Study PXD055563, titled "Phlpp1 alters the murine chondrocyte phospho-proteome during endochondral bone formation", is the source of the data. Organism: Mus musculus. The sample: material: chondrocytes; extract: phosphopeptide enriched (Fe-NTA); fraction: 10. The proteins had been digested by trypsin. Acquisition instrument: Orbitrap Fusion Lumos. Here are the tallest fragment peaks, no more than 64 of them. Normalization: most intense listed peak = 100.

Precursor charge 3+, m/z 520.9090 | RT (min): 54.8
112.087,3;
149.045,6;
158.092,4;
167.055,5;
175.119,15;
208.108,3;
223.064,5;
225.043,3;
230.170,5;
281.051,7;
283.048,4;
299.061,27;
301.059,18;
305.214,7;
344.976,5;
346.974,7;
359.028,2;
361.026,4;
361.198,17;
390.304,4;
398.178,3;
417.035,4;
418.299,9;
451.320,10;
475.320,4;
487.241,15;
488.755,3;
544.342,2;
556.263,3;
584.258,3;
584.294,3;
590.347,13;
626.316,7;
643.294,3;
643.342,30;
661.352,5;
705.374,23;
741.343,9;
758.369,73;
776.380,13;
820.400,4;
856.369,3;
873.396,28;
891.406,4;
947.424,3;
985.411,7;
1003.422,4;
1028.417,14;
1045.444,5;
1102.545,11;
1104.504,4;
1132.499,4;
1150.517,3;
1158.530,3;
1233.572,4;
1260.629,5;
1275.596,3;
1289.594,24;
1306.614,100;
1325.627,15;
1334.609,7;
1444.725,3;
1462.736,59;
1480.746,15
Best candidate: [TMTpro]-IGDDDRGS[Phospho]WR
Reliability: 99%
PTMs: a TMTpro tag on the N-terminus and phosphorylation on S8
Chemical formula: C56[13C]7H99N18[15N]2O24P
Theoretical neutral mass: 1559.7054 Da
Matched intensity: 37%
Backbone bonds with an ion: 8 of 9
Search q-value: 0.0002
Species: Mus musculus
Residues the ladder does not order: G7-S8
Matched peaks: {"175.119": "y1", "361.198": "y2", "418.299": "b1", "475.320": "b2", "590.347": "b3", "705.374": "b4", "820.400": "b5", "488.755": "b6++", "158.092": "y1-NH3", "487.241": "y4-H3PO4", "643.342": "y5-H3PO4", "758.369": "y6-H3PO4", "873.396": "y7-H3PO4", "1045.444": "y9-H3PO4", "1102.545": "b8-H3PO4", "390.304": "a1", "112.087": "R-NH3 immonium", "305.214": "cleaved tag"}